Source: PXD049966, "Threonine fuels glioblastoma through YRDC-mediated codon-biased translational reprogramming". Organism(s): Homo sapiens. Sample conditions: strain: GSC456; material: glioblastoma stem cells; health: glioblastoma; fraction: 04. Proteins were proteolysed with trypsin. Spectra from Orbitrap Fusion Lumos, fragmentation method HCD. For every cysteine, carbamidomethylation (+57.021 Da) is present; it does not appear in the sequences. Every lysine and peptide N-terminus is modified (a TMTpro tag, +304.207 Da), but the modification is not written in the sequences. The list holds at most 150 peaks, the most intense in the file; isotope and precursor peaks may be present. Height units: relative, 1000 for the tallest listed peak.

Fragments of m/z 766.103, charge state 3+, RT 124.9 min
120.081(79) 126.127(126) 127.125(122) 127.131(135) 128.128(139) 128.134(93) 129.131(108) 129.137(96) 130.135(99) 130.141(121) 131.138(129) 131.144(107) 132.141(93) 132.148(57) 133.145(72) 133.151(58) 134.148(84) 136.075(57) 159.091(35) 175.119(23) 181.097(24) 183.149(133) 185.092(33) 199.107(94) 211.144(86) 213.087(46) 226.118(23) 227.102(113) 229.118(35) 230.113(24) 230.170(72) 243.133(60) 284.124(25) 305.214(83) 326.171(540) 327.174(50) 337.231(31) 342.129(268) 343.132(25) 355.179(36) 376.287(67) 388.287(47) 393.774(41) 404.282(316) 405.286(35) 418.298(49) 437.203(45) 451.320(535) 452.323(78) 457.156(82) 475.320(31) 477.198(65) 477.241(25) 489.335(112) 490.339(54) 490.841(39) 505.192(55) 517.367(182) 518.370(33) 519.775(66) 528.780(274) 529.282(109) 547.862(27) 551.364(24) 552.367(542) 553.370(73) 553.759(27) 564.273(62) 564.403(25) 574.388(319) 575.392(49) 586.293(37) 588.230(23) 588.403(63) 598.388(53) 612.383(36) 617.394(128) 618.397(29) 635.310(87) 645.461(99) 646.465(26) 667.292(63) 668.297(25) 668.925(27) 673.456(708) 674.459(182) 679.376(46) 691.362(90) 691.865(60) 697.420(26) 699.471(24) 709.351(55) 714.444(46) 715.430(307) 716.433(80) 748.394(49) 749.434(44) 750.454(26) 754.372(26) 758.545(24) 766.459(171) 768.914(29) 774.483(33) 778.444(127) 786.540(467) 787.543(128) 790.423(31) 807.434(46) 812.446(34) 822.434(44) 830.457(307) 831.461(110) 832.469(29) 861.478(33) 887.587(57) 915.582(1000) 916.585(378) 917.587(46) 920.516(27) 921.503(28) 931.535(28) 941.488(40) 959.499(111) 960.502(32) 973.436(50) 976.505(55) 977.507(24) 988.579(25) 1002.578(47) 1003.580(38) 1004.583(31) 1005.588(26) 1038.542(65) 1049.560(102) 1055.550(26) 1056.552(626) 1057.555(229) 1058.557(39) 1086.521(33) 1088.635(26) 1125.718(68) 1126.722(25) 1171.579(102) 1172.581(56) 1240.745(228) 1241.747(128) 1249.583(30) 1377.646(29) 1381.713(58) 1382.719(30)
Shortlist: {"VIGVLEPLDPEDYTK": "almost certain"}
PTMs: only the fixed ones | Bonds covered: 13 of 14 | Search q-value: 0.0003 | Source protein: Elongation factor G, mitochondrial (GFM1, Q96RP9) | Position in protein: 552-566 | Protein's organism: Homo sapiens | Precursor neutral mass: 2295.287 Da | Order not fixed by the main ion series: P7-L8
Assigned peaks:
126.127 → reporter
127.125 → reporter
127.131 → reporter
128.128 → reporter
128.134 → reporter
129.131 → reporter
129.137 → reporter
130.135 → reporter
130.141 → reporter
131.138 → reporter
131.144 → reporter
132.141 → reporter
132.148 → reporter
133.145 → reporter
133.151 → reporter
134.148 → reporter
136.075 → Y immonium
183.149 → int PL-CO
185.092 → int DP-CO
199.107 → int EP-CO
211.144 → int PL
213.087 → int DP
227.102 → int EP
229.118 → int LD
243.133 → int LE
305.214 → cleaved tag
326.171 → int PLD
327.174 → int PLD 13C
342.129 → int DPE
343.132 → int DPE 13C
376.287 → a_1
404.282 → b_1
405.286 → b_1 13C
451.320 → y_1
452.323 → y_1 13C
457.156 → int DPED
505.192 → int PEDY
517.367 → b_2
518.370 → b_2 13C
519.775 → y_6-H2O++
528.780 → y_6++
529.282 → y_6++ 13C
552.367 → y_2
553.370 → y_2 13C
574.388 → b_3
575.392 → b_3 13C
586.293 → y_7++
645.461 → a_4
646.465 → a_4 13C
667.292 → int PLDPED
668.297 → int PLDPED 13C
673.456 → b_4
674.459 → b_4 13C
691.362 → y_9++
691.865 → y_9++ 13C
697.420 → y_3-H2O
715.430 → y_3
716.433 → y_3 13C
758.545 → a_5
786.540 → b_5
787.543 → b_5 13C
812.446 → y_4-H2O
830.457 → y_4
831.461 → y_4 13C
832.469 → y_4 13C2
887.587 → a_6
915.582 → b_6
916.585 → b_6 13C
917.587 → b_6 13C2
941.488 → y_5-H2O
959.499 → y_5
960.502 → y_5 13C
1038.542 → y_6-H2O
1056.552 → y_6
1057.555 → y_6 13C
1058.557 → y_6 13C2
1125.718 → b_8
1126.722 → b_8 13C
1171.579 → y_7
1172.581 → y_7 13C
1240.745 → b_9
1241.747 → b_9 13C
1381.713 → y_9
1382.719 → y_9 13C